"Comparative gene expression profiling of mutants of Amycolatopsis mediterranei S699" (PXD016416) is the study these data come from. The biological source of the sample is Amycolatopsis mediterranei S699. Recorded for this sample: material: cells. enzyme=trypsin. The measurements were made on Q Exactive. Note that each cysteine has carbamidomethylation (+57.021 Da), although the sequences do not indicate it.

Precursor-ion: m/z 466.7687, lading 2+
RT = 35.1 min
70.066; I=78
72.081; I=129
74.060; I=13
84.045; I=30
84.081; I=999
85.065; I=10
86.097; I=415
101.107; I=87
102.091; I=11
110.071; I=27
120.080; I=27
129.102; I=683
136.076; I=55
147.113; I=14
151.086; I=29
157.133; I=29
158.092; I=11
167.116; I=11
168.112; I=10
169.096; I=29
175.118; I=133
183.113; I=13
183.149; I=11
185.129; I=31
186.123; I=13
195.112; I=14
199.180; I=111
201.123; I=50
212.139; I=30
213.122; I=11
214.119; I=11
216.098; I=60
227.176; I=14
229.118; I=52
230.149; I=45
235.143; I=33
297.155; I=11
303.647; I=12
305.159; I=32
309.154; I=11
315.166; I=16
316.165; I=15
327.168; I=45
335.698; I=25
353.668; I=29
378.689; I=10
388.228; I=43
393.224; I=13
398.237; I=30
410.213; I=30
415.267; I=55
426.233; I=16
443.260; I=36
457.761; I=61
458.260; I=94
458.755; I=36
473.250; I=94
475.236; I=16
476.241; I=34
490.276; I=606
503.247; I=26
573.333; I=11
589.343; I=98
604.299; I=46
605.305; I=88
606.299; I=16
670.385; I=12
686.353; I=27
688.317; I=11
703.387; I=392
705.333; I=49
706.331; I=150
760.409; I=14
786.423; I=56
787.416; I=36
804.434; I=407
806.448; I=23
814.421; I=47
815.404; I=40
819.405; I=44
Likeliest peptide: KTNVPAFR
Chance of being right: 0.99
Mass error: -1.2 ppm | Cleavages seen: 6 of 7 | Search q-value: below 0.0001 | Observed mass: 931.523 Da
Annotated peaks: 70.07 -> P immonium; 72.08 -> V immonium; 74.06 -> T immonium; 84.08 -> K-NH3 immonium; 101.11 -> a1; 120.08 -> F immonium; 158.09 -> y1-NH3; 169.10 -> int PA; 175.12 -> y1; 186.12 -> int NV-CO; 212.14 -> b2-H2O; 213.12 -> b2-NH3; 214.12 -> int NV; 216.10 -> int TN; 230.15 -> b2; 297.16 -> int TNV-H2O; 305.16 -> y2-NH3; 315.17 -> int TNV; 316.17 -> int PAF; 327.17 -> b3-NH3; 393.22 -> y3; 415.27 -> a4; 426.23 -> b4-NH3; 443.26 -> b4; 457.76 -> precursor-H2O++; 473.25 -> y4-NH3; 490.28 -> y4; 589.34 -> y5; 703.39 -> y6; 786.42 -> y7-H2O; 804.43 -> y7